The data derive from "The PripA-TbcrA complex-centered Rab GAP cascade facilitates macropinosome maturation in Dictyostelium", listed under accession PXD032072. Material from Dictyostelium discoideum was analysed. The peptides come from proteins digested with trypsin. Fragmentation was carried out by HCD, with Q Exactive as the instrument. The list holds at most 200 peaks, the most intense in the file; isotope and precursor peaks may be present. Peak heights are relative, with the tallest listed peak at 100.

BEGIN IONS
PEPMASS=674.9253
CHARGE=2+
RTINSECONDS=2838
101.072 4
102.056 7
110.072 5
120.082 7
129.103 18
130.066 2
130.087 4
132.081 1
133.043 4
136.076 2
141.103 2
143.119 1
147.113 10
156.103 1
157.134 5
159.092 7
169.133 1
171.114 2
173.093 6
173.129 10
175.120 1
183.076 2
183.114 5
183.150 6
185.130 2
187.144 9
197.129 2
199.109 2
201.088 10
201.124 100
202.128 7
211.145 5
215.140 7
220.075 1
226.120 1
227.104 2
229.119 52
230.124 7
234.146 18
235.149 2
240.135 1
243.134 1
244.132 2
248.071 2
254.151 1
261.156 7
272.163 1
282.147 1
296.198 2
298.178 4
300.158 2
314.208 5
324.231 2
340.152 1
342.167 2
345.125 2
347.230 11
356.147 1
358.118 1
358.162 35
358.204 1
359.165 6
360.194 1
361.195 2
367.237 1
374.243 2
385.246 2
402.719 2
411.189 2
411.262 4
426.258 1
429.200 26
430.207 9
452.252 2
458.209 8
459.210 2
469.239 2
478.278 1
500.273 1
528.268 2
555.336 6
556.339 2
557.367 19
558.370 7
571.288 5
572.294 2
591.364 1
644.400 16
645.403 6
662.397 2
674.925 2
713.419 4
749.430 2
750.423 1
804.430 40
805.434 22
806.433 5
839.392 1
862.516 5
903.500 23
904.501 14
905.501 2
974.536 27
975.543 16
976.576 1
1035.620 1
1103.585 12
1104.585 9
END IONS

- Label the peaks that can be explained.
  110.072: H immonium; 129.103: y1-H2O; 130.087: y1-NH3; 147.113: y1; 173.129: a2; 183.114: b2-H2O; 201.124: b2; 202.128: b2 13C; 244.132: y2-NH3; 261.156: y2; 296.198: b3-H2O; 314.208: b3; 367.237: b4-H2O; 374.243: y3; 385.246: b4; 426.258: y7²⁺; 478.278: LHNL internal; 674.925: p²⁺; 749.430: b7; 862.516: b8

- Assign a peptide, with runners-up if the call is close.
  SIIALHNLIINK, 99%

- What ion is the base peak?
  The peak at m/z 201.124 is the ion b2, which here means the first 2 residues (SI), charge 1+.